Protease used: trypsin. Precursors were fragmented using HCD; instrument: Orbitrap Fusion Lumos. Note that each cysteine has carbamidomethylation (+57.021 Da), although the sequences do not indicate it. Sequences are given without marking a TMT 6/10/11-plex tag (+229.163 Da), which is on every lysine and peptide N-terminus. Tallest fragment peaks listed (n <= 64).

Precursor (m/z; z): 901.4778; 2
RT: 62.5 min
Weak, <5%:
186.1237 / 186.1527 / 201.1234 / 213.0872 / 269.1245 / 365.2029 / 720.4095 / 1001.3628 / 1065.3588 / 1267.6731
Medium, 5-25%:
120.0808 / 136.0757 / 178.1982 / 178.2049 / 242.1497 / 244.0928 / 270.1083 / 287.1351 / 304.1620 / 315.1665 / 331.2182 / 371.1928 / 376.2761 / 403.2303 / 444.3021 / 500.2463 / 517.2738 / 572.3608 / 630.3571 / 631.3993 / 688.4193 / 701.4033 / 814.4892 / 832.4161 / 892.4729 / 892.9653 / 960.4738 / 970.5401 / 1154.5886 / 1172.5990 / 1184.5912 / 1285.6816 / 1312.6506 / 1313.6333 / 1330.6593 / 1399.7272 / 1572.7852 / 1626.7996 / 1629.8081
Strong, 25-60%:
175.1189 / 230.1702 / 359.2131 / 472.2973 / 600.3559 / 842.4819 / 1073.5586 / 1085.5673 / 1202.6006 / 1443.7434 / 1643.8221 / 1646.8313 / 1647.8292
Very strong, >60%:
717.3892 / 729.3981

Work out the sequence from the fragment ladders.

Given a precursor m/z of 901.4778 and a charge of 2+, the neutral mass equals 1800.941 Da.

y ladder (C-terminus first), start = water + proton (19.018):
y1 175.1189: +156.1011 = R
y2 304.1620: +129.0431 = E
y3 403.2303: +99.0683 = V
y4 517.2738: +114.0435 = N
y5 630.3571: +113.0833 = L/I
y6 717.3892: +87.0321 = S
y7 832.4161: +115.0269 = D
y8 960.4738: +128.0577 = Q
y9 1073.5586: +113.0848 = L/I
y10 1202.6006: +129.0420 = E
y11 1330.6593: +128.0587 = Q
y12 1443.7434: +113.0841 = L/I
From the last y ion up to MH+: 358.20 = E with the terminal +229.16

b series | from N-terminus | start H+ (1.007):
b1 359.2131: +358.2058 = E with the terminal +229.16
b2 472.2973: +113.0842 = L/I
b3 600.3559: +128.0586 = Q
b4 729.3981: +129.0422 = E
b5 842.4819: +113.0838 = L/I
b6 970.5401: +128.0582 = Q
b7 1085.5673: +115.0272 = D
b8 1172.5990: +87.0317 = S
b9 1285.6816: +113.0826 = L/I
b10 1399.7272: +114.0456 = N
Subtracting water and the last b ion from MH+: 384.21 = a stretch of undetermined residues

The assignment is ELQELQDSLNVER, and calculation gives its mass as 1800.942 Da. These steps cannot tell L from I.

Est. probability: 0.99
Fragment annotation:
y(1): 175.1189
int. SL: 201.1234
tag ion: 230.1702
int. LQ: 242.1497
int. QD: 244.0928
y(2)-NH3: 287.1351
y(2): 304.1620
int. SLN: 315.1665
a(1): 331.2182
b(1): 359.2131
int. LQE: 371.1928
y(3): 403.2303
a(2): 444.3021
b(2): 472.2973
y(4)-NH3: 500.2463
y(4): 517.2738
a(3): 572.3608
b(3): 600.3559
y(5): 630.3571
a(4): 701.4033
y(6): 717.3892
b(4): 729.3981
a(5): 814.4892
y(7): 832.4161
b(5): 842.4819
precursor-H2O^2+: 892.4729
precursor-NH3^2+: 892.9653
y(8): 960.4738
b(6): 970.5401
y(9): 1073.5586
b(7): 1085.5673
b(8)-H2O: 1154.5886
b(8): 1172.5990
y(10)-H2O: 1184.5912
y(10): 1202.6006
b(9)-H2O: 1267.6731
b(9): 1285.6816
y(11)-H2O: 1312.6506
y(11)-NH3: 1313.6333
y(11): 1330.6593
b(10): 1399.7272
y(12): 1443.7434